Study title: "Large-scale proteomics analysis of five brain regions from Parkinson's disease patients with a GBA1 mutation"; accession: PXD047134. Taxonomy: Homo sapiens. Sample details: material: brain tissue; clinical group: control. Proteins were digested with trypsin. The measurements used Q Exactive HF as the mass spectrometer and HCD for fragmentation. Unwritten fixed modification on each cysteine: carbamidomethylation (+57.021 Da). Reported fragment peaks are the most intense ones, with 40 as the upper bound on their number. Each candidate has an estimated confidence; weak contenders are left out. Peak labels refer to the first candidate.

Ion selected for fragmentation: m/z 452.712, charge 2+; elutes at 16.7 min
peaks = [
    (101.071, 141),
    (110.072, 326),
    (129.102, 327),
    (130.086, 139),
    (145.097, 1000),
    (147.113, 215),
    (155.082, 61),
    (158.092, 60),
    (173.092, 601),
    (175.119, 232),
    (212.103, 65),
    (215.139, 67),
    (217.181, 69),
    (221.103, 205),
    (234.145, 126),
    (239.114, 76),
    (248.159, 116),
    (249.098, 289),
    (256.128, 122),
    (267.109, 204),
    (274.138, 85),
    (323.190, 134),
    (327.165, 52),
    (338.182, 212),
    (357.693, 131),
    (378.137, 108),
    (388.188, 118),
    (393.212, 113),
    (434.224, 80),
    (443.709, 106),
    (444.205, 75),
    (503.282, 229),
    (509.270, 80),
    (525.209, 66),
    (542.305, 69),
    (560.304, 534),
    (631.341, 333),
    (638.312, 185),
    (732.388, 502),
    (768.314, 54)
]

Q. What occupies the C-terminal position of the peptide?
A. Lysine (K).

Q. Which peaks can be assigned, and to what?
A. imm(Q) at 101.071, imm(H) at 110.072, y1-18 at 129.102, y1-17 at 130.086, y1 at 147.113, y2 at 234.145, a2 at 239.114, b2-18 at 249.098, b2 at 267.109, b3-18 at 378.137, y6^2+ at 388.188, precursor-18^2+ at 443.709, precursor-17^2+ at 444.205, y4 at 509.270, b4-18 at 525.209, y5 at 638.312

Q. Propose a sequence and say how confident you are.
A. EHEFQSK, near certain, 99%
Probable second peptide in the scan: TATAGPGTTK [z=2] - b2 at 173.092, y2 at 248.159, b3 at 274.138, y5 at 503.282, y6 at 560.304, y7 at 631.341, y8 at 732.388